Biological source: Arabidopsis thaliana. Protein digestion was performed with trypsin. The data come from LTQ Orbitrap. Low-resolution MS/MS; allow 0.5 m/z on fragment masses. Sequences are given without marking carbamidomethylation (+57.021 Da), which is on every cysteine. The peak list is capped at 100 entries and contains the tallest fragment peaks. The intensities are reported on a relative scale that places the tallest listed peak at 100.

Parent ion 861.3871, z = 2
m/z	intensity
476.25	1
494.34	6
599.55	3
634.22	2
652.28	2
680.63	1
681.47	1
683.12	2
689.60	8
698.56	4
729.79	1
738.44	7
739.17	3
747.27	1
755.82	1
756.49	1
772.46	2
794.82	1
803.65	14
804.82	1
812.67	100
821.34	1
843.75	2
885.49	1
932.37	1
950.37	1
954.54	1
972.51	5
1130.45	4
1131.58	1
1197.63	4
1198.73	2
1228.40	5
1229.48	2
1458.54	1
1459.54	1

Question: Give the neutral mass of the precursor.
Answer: Applying (m/z − 1.00728) × 2 yields 1720.760 Da.

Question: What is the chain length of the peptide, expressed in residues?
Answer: 14 residues long.

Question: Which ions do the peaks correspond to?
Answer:
494.34,y4
599.55,y10(2+)
652.28,b6-H3PO4
689.60,b12-H3PO4(2+)
698.56,y12-H3PO4(2+)
738.44,y12-H2O(2+)
772.46,y6
812.67,prec-H3PO4(2+)
932.37,b8-H2O
950.37,b8
972.51,y8
1130.45,b10-H3PO4
1131.58,b10-H3PO4 iso1
1197.63,y10
1198.73,y10 iso1
1228.40,b10
1229.48,b10 iso1
1458.54,b12-H2O

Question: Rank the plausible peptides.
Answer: [+42.0106]-ADES[+79.9663]PKSIYDFTVK
Certainty: high

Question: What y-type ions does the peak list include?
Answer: y4, y6, y8 and y10.

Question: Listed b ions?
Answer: b8 and b10.

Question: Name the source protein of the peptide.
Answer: Probable glutathione peroxidase 2 (GPX2, O04922), residues 2 to 15.